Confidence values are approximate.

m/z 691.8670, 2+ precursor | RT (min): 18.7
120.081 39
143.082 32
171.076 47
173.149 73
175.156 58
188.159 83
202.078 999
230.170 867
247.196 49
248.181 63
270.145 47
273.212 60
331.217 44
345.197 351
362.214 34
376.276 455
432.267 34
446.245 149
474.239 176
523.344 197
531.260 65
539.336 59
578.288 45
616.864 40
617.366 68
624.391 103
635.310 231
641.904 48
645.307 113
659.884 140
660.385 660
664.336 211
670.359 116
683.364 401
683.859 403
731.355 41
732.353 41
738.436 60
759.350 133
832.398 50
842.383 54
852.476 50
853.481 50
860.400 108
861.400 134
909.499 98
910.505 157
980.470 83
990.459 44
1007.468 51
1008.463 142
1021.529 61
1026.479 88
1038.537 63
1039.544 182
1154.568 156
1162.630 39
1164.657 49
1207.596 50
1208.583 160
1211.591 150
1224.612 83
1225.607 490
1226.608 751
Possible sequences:
1. [+229.1629]-DEGNNTFK[+229.1629]	99%
Calculated mass: 1381.7243 Da
Precursor error: -3.5 ppm
Explained intensity: 32%
Bonds covered: 7 of 7
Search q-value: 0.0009
From protein: T9SS type A sorting domain-containing protein (EU348_14810, A0A411DPX4)
Interpreted peaks: 230.170 (intact tag), 376.276 (y1), 345.197 (b1), 523.344 (y2), 474.239 (b2), 446.245 (a2), 759.350 (b5), 645.307 (b4), 860.400 (b6), 624.391 (y3), 909.499 (y6), 531.260 (b3), 1038.537 (y7), 738.436 (y4), 842.383 (b6-H2O), 1007.468 (b7), 832.398 (a6), 853.481 (y5 M+1), 852.476 (y5), 731.355 (a5), 120.081 (imm. F)

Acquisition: Material from Chryseobacterium sp. P567 was analysed. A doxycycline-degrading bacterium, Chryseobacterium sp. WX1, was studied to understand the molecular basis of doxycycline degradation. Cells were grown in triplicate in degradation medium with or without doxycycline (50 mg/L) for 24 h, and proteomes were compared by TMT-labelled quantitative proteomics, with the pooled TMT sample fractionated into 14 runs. Sample conditions: strain: WX1; material: cells; time: 24 h; medium: doxycycline degradation medium. Digested with trypsin. Instrument: Orbitrap Exploris 480 (fragmentation by HCD).